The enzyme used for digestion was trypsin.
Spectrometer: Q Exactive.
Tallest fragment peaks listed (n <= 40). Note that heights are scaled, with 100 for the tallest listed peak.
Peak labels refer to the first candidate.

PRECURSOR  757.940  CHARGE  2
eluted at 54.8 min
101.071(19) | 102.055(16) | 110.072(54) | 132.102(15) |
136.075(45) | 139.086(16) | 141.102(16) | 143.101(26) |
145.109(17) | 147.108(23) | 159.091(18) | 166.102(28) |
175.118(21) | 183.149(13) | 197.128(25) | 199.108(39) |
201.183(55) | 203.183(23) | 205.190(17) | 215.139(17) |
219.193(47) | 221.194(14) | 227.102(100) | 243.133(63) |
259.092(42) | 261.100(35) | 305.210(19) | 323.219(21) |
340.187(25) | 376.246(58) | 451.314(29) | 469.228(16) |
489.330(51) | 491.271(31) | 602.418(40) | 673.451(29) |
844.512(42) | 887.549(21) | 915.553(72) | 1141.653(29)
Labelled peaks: 132.102 [y1 +L], 376.246 [b1 +(itraq8)-A], 489.330 [b2 +L], 602.418 [b3 +I], 673.451 [b4 +A], 844.512 [b7 +GGG], 915.553 [b8 +A], 1141.653 [b10 +PE], 243.133 [y2-H2O], 340.187 [internal PEI], 469.228 [internal PEIE], 102.055 [E immonium], 305.210 [whole tag]
Peptide candidates:
#1 (itraq8)-ALIAGGGAPEIEL [near certain, 99%]
Modified residues: an iTRAQ 8-plex tag on the N-terminus | Chemical formula: C61[13C]7H115N16[15N]O21 | Monoisotopic mass: 1513.8659 Da | Explained intensity: 37% | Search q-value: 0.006 | Measured neutral mass: 1513.865 Da | Order not shown by the fragments: P9-E10, I11-E12